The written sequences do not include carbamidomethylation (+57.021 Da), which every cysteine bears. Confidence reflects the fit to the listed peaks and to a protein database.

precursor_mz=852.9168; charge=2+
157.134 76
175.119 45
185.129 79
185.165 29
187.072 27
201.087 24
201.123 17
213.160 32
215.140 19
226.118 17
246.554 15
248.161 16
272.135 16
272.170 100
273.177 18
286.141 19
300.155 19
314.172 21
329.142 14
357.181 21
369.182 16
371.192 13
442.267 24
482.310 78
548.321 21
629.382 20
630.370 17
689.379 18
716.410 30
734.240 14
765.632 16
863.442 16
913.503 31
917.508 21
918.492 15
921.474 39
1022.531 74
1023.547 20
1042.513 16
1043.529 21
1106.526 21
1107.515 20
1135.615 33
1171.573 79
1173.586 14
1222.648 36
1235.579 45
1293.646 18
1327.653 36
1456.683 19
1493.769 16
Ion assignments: y1 +R 175.119 | y2 +P 272.170 | y4 +PL 482.310 | y5 +F 629.382 | y6 +S 716.410 | y7 +M(ox) 863.442 | y9 +EN 1106.526 | y10 +E 1235.579 | b2 +AL 185.129 | b3 +E 314.172 | b4 +G 371.192 | y10-CH4SO 1171.573 | a2 157.134 | int EGV 286.141 | int LEG 300.155
Peptide call: ALEGVEENM(ox)SFPLPR
How sure: confident, 99%
Close rivals: n/a
Chemical formula: C74H117N19O25S | Bond coverage: 11 of 14

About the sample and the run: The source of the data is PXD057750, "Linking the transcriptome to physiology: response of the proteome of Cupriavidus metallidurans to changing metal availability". Source organism: Cupriavidus metallidurans CH34. The sample: medium: Tris-buffered mineral salt medium with sodium gluconate. The protease here was trypsin. Instrument = Orbitrap Exploris 480; fragmentation = HCD.